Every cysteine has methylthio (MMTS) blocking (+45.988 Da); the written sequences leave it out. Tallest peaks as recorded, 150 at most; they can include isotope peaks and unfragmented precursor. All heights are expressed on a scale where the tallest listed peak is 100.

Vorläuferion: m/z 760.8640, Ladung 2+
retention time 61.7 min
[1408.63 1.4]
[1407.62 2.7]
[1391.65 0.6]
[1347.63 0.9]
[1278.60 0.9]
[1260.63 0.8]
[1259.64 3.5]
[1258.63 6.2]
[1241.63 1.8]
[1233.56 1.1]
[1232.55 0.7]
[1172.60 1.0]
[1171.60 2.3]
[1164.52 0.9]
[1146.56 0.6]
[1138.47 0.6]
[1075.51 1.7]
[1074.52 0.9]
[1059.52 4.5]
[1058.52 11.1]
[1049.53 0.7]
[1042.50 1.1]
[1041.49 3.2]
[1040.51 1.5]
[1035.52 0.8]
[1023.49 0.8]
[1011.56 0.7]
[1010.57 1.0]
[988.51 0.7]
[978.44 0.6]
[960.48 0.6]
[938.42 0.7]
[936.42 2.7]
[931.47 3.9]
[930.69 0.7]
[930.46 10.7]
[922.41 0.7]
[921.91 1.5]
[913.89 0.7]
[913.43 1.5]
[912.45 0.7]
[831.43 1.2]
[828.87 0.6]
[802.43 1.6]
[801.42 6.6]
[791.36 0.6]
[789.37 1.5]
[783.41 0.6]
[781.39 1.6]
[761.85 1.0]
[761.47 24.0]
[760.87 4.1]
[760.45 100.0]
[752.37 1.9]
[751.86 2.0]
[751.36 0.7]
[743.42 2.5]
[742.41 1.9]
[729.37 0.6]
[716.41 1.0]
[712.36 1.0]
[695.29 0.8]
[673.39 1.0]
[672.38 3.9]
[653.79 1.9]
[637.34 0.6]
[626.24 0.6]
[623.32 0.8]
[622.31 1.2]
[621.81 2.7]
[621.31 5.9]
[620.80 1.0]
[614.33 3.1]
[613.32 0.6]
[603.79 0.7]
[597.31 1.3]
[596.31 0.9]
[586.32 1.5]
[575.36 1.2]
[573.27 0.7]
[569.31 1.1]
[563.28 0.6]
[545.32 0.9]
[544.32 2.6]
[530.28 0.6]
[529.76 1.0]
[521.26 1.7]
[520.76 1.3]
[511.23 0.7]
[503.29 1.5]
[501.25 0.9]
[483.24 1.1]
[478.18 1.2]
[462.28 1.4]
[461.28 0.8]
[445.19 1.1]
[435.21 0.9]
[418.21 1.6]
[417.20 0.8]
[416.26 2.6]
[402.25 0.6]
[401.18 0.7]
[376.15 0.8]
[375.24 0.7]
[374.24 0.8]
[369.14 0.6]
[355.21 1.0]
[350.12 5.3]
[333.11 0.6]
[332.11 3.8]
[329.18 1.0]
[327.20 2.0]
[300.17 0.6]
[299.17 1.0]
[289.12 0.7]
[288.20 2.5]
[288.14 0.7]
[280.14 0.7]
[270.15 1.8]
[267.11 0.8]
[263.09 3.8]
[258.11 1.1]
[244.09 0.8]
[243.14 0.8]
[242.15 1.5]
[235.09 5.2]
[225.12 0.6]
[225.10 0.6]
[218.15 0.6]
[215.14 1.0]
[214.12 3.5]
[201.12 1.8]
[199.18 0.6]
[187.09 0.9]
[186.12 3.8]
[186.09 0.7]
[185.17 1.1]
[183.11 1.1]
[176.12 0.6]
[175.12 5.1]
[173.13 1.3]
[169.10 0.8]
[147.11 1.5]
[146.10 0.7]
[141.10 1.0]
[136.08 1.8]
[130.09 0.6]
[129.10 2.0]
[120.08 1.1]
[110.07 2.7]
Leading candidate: ICSLQEEQQQLR
Assignment confidence: 99%
Modified residues: only the fixed ones
Elemental formula: C61H105N19O22S2
Calculated mass: 1519.7123 Da
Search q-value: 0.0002
Protein match: RUN and FYVE domain-containing protein 1 (Rufy1, F1LR42)
Residues: 353-364
Observed mass: 1519.713 Da
Order taken from the database: none
Peak identities: y_8 (1058.52), y_7 (930.46), y_6 (801.42), y_10 (1258.63), y_10-17^2+ (621.31), b_3 (350.12), a_2 (235.09), y_1 (175.12), y_8 isotope (1059.52), p^2+ (760.87), y_5 (672.38), y_7 isotope (931.47), b_3-18 (332.11), b_2 (263.09), y_10 isotope (1259.64), y_8-17 (1041.49), y_10-17^2+ isotope (621.81), y_11 (1407.62), y_4 (544.32), y_3 (416.26), y_2 (288.20), y_9 (1171.60), p-18^2+ (751.86), p-18^2+ isotope (752.37), internal SL (201.12), y_6 isotope (802.43), y_8-18 (1040.51), internal LQ (242.15), y_11 isotope (1408.63), internal SL-28 (173.13), y_8-18^2+ (520.76), y_10-17^2+ 2nd isotope (622.31), b_4-18 (445.19), internal QE (258.11), y_8-17 isotope (1042.50), internal SL-18 (183.11), y_9 isotope (1172.60), y_8^2+ (529.76), internal SLQ (329.18), y_4 isotope (545.32), y_7-18 (912.45), y_6-18 (783.41), y_1 isotope (176.12), b_3-18 isotope (333.11)

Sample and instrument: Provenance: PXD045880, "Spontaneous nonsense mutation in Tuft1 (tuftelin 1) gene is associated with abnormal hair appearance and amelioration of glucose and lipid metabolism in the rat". Material from Rattus norvegicus was analysed. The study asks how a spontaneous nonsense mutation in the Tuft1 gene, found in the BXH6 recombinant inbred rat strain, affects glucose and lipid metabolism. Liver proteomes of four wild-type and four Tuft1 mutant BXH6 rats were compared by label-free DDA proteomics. Recorded for this sample: strain: BXH6 recombinant inbred; material: liver; genotype: wild type. Proteins were cut into peptides with trypsin. The mass spectrometer used was Orbitrap Exploris 480, with HCD as the fragmentation method.